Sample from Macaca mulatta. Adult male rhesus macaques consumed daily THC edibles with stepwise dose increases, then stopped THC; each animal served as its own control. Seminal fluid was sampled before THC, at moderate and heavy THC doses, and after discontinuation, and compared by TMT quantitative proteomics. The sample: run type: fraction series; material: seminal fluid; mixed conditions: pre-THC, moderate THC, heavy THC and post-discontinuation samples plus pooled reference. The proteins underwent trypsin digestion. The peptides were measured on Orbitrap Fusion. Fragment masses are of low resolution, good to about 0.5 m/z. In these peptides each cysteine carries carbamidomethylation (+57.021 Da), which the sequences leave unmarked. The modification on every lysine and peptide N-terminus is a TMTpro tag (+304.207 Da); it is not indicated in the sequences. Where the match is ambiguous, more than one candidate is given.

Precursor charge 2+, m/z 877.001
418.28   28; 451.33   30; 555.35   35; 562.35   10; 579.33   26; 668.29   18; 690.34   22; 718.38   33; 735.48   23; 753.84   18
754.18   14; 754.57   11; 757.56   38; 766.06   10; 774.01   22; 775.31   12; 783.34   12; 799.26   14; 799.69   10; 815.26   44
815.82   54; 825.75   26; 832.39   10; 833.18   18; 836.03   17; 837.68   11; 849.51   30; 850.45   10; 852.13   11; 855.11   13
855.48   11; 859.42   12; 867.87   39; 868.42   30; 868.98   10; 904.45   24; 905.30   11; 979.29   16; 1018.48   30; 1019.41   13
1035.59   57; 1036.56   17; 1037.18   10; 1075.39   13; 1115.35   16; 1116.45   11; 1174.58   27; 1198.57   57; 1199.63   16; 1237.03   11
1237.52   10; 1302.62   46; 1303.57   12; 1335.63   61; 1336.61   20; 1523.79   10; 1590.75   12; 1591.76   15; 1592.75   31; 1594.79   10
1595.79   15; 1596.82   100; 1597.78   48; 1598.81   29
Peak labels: 418.28 (b1), 451.33 (y1), 555.35 (b2), 562.35 (y2-NH3), 579.33 (y2), 668.29 (y9²⁺), 690.34 (a3), 718.38 (b3), 735.48 (y4), 775.31 (b4), 849.51 (y5), 850.45 (y5 M+1), 867.87 (p-H2O²⁺), 904.45 (b5), 905.30 (b5 M+1), 1018.48 (b6), 1019.41 (b6 M+1), 1035.59 (y7), 1036.56 (y7 M+1), 1075.39 (b7), 1174.58 (b8), 1198.57 (y8), 1199.63 (y8 M+1), 1302.62 (b9), 1303.57 (b9 M+1), 1335.63 (y9), 1336.61 (y9 M+1)
Plausible peptides: {"LHYGENGVQK": 0.99}
Calculated mass: 1751.9816 Da | Matched intensity: 49% | Neutral mass: 1751.987 Da